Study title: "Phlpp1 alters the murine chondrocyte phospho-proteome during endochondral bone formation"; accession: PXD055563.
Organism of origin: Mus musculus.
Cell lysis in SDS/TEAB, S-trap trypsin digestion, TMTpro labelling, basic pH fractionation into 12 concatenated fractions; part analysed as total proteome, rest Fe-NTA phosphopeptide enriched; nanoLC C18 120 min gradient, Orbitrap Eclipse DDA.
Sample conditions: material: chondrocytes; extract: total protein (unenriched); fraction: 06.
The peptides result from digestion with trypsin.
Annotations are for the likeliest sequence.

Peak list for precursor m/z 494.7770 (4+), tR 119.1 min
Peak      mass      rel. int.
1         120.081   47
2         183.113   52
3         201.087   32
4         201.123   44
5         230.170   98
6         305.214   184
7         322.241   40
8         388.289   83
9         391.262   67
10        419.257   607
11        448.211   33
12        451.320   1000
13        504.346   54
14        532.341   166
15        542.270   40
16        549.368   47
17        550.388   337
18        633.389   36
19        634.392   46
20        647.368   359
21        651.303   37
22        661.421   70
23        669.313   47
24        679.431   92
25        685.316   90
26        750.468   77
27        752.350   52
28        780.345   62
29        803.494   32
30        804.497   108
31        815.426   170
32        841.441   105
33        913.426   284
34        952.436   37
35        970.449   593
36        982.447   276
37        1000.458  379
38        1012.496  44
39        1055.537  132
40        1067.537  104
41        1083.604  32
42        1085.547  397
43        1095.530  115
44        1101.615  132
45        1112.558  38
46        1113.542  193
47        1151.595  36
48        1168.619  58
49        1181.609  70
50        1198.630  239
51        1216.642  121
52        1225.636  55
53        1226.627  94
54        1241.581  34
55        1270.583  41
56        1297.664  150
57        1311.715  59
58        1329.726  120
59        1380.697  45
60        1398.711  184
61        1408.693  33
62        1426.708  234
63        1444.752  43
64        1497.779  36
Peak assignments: 451.320 = y1 +K(+304.21); 550.388 = y2 +V; 679.431 = y3 +E; 750.468 = y4 +A; 1216.642 = y8; 1329.726 = y9 +L; 1444.752 = y10 +D; 419.257 = b1 +(+304.21)-N; 532.341 = b2 +L; 647.368 = b3 +D; 913.426 = b5 +LD(+37.95); 1000.458 = b6 +S; 1113.542 = b7 +I; 1226.627 = b8 +I; 1297.664 = b9 +A; 1426.708 = b10 +E; 661.421 = y3-H2O; 1198.630 = y8-H2O; 1311.715 = y9-H2O; 982.447 = b6-H2O; 1095.530 = b7-H2O; 1408.693 = b10-H2O; 391.262 = a1; 504.346 = a2; 1085.547 = a7; 1398.711 = a10; 183.113 = int. SI-H2O; 201.087 = int. AE; 201.123 = int. SI; 305.214 = intact tag
Putative IDs: {"(+304.21)-NLDLDSIIAEVK(+304.21) plus a calcium ion in place of two protons (+37.947 Da), site not determined": "good, 90%"}
Precursor neutral mass: 1975.079 Da